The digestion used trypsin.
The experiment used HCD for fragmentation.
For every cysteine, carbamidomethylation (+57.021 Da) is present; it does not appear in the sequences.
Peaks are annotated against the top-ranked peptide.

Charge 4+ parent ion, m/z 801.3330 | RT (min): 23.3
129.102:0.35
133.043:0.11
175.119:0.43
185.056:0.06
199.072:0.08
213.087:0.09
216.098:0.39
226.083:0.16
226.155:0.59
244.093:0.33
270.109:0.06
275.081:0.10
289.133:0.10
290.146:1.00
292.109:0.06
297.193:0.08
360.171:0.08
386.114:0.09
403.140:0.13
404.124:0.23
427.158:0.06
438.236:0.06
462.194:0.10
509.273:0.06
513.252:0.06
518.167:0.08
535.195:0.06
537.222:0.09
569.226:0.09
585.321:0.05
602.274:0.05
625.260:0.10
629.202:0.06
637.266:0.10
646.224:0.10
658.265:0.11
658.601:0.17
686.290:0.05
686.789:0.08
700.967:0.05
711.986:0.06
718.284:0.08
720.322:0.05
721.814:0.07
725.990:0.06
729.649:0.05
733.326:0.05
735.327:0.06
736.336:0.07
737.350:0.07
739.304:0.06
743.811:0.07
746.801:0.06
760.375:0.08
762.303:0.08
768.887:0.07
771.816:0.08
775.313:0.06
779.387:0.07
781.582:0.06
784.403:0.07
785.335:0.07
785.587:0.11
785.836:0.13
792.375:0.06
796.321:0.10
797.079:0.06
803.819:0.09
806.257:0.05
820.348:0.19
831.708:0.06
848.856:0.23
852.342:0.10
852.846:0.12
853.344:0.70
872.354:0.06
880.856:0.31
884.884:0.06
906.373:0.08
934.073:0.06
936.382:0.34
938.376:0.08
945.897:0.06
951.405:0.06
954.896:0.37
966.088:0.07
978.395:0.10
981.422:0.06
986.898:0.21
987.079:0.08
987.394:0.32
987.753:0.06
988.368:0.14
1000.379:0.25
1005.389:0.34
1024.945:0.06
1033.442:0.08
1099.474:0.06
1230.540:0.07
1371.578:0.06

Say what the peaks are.
y1 +R	175.12
y2 +D	290.15
y4 +GD	462.19
y5 +Y	625.26
y6 +N	739.30
y7 +G	796.32
y8 +G	853.34
y9 +M(ox)	1000.38
y10(2+) +H	569.23
y14(2+)	718.28
y15(2+) +G	746.80
y16(2+) +G	775.31
y17(2+) +G	803.82
y18(2+) +P	852.34
y19(2+) +G	880.86
y20(2+) +D	938.38
y21(2+) +P	986.90
y21(3+)	658.27
y22(3+) +K	700.97
y23(2+) +P	1099.47
y23(3+)	733.33
y29(3+)	987.08
b2 +NE	244.09
b3 +C	404.12
b4 +N	518.17
b5 +Q	646.22
b6 +C	806.26
b8 +KA	1005.39
b10 +PK	1230.54
b12(2+) +PD	721.81
b21(2+)	1033.44
y9-CH4SO	936.38
y10-CH4SO(2+)	537.22
y14-CH4SO	1371.58
y14-CH4SO(2+)	686.29
y17-CH4SO(2+)	771.82
y18-CH4SO(2+)	820.35
y19-CH4SO(2+)	848.86
y19-NH3(2+)	872.35
y20-CH4SO(2+)	906.37
y21-CH4SO(2+)	954.90
y21-NH3(2+)	978.40
b2-H2O	226.08
b3-H2O	386.11
b5-NH3	629.20
b8-NH3	988.37
b20-NH3(2+)	981.42
b21-NH3(2+)	1024.95
a2	216.10
p-CH4SO(4+)	785.34
p-NH3(4+)	797.08
internal-PD	213.09
internal-PK	226.16
internal-PDG	270.11
internal-CN	275.08
internal-CK	289.13
internal-KAP	297.19
internal-CKA	360.17
internal-CNQ	403.14
internal-PKPD	438.24
imm(C(cam))	133.04
y21(3+) M+1	658.60
y14-CH4SO(2+) M+1	686.79
p-CH4SO(4+) M+1	785.59
p-CH4SO(4+) M+2	785.84
y18(2+) M+1	852.85
y21(2+) M+1	987.39

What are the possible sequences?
{"NECNQCKAPKPDGPGGGPGGSHM(ox)GGNYGDDR": 0.99}